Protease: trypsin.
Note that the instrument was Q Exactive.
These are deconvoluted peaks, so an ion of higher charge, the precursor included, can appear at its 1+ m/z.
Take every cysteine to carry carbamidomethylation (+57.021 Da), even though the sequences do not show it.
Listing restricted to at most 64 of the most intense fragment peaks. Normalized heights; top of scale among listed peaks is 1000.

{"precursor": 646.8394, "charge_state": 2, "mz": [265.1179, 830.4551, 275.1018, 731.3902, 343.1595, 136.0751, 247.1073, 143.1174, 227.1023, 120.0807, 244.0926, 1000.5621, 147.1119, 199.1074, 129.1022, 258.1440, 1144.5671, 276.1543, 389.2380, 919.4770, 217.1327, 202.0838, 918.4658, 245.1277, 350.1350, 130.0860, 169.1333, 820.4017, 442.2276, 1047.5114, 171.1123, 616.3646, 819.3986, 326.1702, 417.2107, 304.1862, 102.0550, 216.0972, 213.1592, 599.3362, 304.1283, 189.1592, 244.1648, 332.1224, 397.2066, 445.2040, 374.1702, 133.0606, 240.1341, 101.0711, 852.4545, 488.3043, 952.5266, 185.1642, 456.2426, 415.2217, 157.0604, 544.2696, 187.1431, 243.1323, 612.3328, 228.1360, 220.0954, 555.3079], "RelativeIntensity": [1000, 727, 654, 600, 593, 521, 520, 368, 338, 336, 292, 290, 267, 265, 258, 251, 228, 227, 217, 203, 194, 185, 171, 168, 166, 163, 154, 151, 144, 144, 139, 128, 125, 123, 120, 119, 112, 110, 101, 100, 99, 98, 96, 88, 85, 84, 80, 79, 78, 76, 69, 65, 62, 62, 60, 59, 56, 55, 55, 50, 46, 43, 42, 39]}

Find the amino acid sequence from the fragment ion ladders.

The precursor ion at m/z 646.8394 carries charge 2+, so its neutral mass is 1291.664 Da.

y ladder, read from the C-terminal end, beginning with water plus a proton (19.018):
y1 147.1119: +128.0941 = K
y2 276.1543: +129.0424 = E
y3 389.2380: +113.0837 = L/I
y4 488.3043: +99.0663 = V
y5 616.3646: +128.0603 = Q
y6 731.3902: +115.0256 = D
y7 830.4551: +99.0649 = V
y9 1000.5621: +170.1070 = a mass that would fit A + V, or G + L/I
Mass difference, last y ion to MH+: 292.11 = a mass that would fit E + Y

From these steps alone: <292.11><170.1070>VDQVLEK. Any L could be I.

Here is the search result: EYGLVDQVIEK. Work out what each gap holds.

EY accounts for the 292.11 gap (calc. 292.106).
GL accounts for the 170.1070 gap (calc. 170.106).
The whole peptide comes to 1291.666 Da, against 1291.664 measured.

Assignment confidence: 0.99
Annotation: 147.11 y1 | 276.15 y2 | 389.24 y3 | 488.30 y4 | 616.36 y5 | 731.39 y6 | 830.46 y7 | 1000.56 y9 | 350.14 b3 | 129.10 y1-H2O | 130.09 y1-NH3 | 258.14 y2-H2O | 599.34 y5-NH3 | 275.10 b2-H2O | 332.12 b3-H2O | 445.20 b4-H2O | 544.27 b5-H2O | 102.06 a1 | 265.12 a2 | 143.12 int(GL-CO) | 171.11 int(GL) | 185.16 int(LV-CO) | 213.16 int(LV) | 216.10 int(DQ-CO) | 243.13 int(IE) | 244.09 int(DQ) | 343.16 int(VDQ) | 442.23 int(VDQV) | 456.24 int(LVDQ) | 101.07 immonium Q | 136.08 immonium Y